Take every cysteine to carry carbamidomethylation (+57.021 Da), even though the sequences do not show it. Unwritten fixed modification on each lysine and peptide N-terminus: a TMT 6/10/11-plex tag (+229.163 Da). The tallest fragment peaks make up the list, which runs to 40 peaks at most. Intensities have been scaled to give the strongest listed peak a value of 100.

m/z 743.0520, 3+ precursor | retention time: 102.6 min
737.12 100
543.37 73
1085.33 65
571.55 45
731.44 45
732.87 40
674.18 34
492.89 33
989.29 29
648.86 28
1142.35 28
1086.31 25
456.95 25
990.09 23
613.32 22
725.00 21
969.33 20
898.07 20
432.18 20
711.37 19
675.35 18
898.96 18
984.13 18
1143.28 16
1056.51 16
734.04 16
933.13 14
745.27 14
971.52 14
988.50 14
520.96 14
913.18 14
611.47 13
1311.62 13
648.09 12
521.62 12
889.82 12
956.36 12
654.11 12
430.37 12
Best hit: DEAEAPAAGTPQLSEVSLGR
Confidence: 90%
Modifications: only the fixed ones
Elemental formula: C91[13C]4H156N25[15N]O35
Monoisotopic mass: 2226.1331 Da
Mass error: +0.5 ppm
Explained intensity: 65%
Source protein: Membrane-associated phosphatidylinositol transfer protein 3 (Pitpnm3, Q3UHE1)
Taxon: Mus musculus
Order not fixed by the main ion series: D1-E4, P6-A7, G9-T10, Q12-V16, S17-R20
Fragment annotation: y4+ at 432.18; b8++ at 492.89; y10++ at 543.37; b10++ at 571.55; y12-H2O++ at 613.32; y13-H2O++ at 648.86; b4+ at 674.18; b4+ 13C at 675.35; y15-H2O++ at 732.87; prec-H2O+++ at 737.12; b5+ at 745.27; b7+ at 913.18; a8+ at 956.36; b8+ at 984.13; y9+ at 988.50; b18-H2O++ at 989.29; y10+ at 1085.33; y10+ 13C at 1086.31; b10+ at 1142.35; b10+ 13C at 1143.28

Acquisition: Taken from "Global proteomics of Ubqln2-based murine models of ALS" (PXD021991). Species in the dataset: Homo sapiens and Mus musculus. The sample: material: hippocampus; tmt channels: Ubqln2 knockout and wild type littermates mixed; method: TMT10-plex SPS-MS3, Orbitrap Fusion; fraction: 5. The digesting enzyme was trypsin. Method used for fragmentation: CID. Expect fragment mass errors of up to 0.5 m/z.